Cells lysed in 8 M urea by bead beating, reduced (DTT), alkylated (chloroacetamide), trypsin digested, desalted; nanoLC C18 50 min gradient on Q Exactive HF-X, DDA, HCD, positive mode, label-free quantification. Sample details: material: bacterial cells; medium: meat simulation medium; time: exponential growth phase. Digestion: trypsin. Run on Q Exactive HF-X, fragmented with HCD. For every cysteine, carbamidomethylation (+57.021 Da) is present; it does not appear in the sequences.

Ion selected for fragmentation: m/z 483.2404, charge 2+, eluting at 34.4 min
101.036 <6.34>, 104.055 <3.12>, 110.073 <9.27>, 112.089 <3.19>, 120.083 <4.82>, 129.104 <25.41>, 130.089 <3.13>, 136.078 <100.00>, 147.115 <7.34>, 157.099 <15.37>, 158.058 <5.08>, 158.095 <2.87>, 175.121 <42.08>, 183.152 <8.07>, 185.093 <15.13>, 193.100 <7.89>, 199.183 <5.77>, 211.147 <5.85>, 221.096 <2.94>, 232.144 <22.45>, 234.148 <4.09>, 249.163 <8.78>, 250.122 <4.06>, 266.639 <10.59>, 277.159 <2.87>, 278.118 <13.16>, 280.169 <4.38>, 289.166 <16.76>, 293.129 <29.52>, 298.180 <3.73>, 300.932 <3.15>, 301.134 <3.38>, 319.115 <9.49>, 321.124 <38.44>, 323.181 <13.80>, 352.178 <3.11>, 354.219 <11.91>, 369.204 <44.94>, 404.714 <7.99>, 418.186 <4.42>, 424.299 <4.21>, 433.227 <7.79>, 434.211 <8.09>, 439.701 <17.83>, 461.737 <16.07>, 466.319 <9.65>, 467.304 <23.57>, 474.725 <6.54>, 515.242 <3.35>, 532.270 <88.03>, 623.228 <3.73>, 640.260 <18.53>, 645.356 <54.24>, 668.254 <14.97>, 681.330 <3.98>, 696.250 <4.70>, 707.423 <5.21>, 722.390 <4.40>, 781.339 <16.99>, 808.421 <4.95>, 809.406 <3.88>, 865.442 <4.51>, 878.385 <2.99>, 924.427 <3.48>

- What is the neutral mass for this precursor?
  964.466 Da, obtained as 2 × (m/z − 1.00728).

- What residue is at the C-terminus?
  R, that is, arginine.

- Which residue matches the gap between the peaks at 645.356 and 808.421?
  The interval measures 163.065 and matches tyrosine (Y), residue mass 163.063.

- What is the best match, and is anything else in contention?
  [Carbamyl]-GGYLYHGR [90%]

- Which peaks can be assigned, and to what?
  136.078 (immonium Y), 532.270 (y4+), 645.356 (y5+), 369.204 (y3+), 175.121 (y1+), 321.124 (b3+), 293.129 (a3+), 232.144 (y2+), 323.181 (y5++), 266.639 (y4++), 110.073 (immonium H), 249.163 (internal YL-CO), 434.211 (b4+), 404.714 (y6++), 193.100 (internal GY-CO), 433.227 (y7++), 474.725 (precursor-NH3++), 101.036 (b1+), 158.058 (b2+), 808.421 (y6+), 865.442 (y7+), 301.134 (internal YH), 515.242 (y4-NH3+), 112.089 (immonium R-NH3), 352.178 (y3-NH3+), 221.096 (internal GY), 277.159 (internal YL), 158.095 (y1-NH3+)